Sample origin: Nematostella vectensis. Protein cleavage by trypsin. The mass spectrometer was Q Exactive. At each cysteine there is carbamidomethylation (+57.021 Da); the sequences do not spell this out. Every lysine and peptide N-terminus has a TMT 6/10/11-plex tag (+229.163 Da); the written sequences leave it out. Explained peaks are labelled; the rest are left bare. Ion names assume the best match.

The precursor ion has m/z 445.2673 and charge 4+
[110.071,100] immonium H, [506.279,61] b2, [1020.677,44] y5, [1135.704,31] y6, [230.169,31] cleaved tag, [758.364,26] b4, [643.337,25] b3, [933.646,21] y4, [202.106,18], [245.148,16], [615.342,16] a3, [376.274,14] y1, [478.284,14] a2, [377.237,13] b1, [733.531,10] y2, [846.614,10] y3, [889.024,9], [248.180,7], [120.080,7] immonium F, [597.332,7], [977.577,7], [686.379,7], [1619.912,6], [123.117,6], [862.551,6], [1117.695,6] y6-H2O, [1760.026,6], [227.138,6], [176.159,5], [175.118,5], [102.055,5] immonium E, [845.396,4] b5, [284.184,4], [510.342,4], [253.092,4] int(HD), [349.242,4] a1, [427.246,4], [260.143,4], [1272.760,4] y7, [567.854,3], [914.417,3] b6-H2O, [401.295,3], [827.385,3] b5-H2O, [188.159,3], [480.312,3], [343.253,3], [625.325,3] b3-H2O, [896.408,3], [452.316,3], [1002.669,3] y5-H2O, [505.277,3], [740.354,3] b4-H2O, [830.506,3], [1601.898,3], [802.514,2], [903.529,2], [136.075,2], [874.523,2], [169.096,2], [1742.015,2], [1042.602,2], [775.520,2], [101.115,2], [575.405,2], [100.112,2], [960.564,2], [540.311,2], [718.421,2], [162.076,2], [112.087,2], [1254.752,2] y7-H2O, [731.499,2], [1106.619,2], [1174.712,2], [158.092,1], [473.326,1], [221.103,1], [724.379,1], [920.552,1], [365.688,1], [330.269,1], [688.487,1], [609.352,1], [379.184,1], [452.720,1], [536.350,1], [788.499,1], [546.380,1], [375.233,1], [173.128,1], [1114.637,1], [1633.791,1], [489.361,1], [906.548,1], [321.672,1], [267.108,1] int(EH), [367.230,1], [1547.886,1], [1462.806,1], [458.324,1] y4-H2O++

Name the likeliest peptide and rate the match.
FEHDSSLKK, 0.99

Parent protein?
SCP domain-containing protein (NEMVEDRAFT_v1g79411, A7RF72), residues 47 to 55.

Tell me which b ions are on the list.
b1, b2, b3, b4 and b5.

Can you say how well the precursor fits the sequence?
Referenced to the computed m/z of 445.2658, the error is +3.3 ppm.

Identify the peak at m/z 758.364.
The peak at m/z 758.364 is the ion b4, which here means the first 4 residues (FEHD), charge 1+.